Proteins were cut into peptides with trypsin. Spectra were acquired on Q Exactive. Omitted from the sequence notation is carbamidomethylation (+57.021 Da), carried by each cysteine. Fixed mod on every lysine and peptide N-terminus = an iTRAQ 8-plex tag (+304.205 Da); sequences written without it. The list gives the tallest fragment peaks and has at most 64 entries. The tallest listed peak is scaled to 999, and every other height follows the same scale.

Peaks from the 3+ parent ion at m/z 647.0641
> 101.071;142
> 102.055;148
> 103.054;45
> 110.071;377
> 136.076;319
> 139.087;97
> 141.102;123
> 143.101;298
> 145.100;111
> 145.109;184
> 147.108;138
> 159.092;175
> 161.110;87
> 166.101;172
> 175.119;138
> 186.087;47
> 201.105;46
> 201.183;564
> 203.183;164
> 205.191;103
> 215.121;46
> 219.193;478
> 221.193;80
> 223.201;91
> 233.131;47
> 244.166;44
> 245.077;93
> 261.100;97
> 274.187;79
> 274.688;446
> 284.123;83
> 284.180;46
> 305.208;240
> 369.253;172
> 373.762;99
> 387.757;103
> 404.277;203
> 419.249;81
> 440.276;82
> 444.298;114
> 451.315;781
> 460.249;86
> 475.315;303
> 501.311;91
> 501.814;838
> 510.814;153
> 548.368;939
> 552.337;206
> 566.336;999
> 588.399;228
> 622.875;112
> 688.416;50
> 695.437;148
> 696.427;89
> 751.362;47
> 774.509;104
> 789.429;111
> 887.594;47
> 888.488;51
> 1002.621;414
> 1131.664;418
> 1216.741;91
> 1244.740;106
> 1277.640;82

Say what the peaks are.
immonium E: 102.055
DE internal: 245.077
y2++: 274.688
b4++: 387.757
b5++: 444.298
y1+: 451.315
b6++: 501.814
y2+: 548.368
b7++: 566.336
b8++: 622.875
y3+: 695.437
b4+: 774.509
b5+: 887.594
b6+: 1002.621
b7+: 1131.664
b8+: 1244.740

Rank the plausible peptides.
RITVIDEIFPK
Conf.: confident, 99%